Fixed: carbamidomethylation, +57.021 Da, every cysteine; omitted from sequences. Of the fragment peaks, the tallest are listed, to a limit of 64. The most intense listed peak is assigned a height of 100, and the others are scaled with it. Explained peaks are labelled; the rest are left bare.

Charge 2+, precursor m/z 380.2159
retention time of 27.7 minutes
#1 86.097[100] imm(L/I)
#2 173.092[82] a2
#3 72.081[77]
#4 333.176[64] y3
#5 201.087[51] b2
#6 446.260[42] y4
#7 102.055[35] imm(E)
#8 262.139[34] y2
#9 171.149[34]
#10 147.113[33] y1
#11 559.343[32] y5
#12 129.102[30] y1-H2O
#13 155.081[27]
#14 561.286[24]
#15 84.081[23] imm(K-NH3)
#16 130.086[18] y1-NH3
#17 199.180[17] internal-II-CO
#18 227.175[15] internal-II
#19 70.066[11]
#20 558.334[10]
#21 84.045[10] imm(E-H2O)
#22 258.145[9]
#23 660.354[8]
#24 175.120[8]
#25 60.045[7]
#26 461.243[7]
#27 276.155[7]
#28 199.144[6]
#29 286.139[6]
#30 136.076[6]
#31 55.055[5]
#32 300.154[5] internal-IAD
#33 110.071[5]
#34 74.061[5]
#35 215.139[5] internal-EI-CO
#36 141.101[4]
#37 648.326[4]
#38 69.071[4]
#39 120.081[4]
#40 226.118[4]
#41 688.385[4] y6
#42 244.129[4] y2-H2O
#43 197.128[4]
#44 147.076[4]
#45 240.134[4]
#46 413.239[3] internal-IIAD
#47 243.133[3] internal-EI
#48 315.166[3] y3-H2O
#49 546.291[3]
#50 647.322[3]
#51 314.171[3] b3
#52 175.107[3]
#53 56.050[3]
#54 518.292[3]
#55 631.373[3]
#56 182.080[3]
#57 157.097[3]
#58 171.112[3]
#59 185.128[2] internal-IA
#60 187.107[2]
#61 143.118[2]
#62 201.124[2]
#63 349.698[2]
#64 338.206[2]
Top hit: AEIIADK - 99%
Modifications: none
Elemental formula: C33H58N8O12
Calculated mass: 758.4174 Da
Error: -0.2 ppm
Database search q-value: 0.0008
Protein: Heterogeneous nuclear ribonucleoprotein A0 (Hnrnpa0, Q9CX86)
Protein's organism: Mus musculus
Observed mass: 758.417 Da
Order not fixed by the main ion series: none

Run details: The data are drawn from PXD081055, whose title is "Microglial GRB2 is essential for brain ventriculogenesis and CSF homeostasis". Taxonomy: Mus musculus. Sample details: material: whole brain; genotype: wild type (Grb2 fl/fl control). Enzyme used for proteolysis: trypsin. MS/MS on Q Exactive Plus, fragmentation by HCD.